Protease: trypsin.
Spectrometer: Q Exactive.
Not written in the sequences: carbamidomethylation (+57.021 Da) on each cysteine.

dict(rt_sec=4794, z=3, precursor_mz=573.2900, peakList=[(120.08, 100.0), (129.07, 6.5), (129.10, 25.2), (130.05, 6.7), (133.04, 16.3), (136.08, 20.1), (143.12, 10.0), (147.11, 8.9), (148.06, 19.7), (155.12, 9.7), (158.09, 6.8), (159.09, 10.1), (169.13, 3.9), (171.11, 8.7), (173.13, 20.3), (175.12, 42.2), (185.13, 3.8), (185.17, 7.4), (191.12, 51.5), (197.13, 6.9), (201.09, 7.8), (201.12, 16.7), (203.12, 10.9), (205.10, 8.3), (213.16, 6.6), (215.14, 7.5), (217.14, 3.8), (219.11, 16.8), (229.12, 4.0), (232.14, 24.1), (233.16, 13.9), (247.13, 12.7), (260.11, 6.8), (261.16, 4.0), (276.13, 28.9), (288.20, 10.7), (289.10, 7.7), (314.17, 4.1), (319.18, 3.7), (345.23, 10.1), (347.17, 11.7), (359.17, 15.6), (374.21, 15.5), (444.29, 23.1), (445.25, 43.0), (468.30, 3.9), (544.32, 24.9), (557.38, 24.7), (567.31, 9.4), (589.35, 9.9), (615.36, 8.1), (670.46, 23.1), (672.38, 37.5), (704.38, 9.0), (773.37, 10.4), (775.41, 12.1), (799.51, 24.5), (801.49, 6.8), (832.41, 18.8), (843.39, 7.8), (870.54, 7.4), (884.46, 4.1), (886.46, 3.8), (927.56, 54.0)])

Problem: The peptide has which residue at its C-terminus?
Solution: R (arginine).

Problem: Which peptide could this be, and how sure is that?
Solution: VMQWIDICGAVAAQR - 99%

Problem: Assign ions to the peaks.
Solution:
175.12,y1
374.21,y3
445.25,y4
544.32,y5
615.36,y6
672.38,y7
832.41,y8
359.17,b3
773.37,b6
886.46,b7
158.09,y1-NH3
203.12,a2
289.10,internal CGA
133.04,immonium C(cam)
159.09,immonium W
Further peaks fit a co-eluting peptide: AFGAELIVLGR [z=2] - b2 219.11, y2 232.14, b3 276.13, y3 345.23, b4 347.17, y4 444.29, y5 557.38, y6 670.46, y7 799.51, y8 870.54, y9 927.56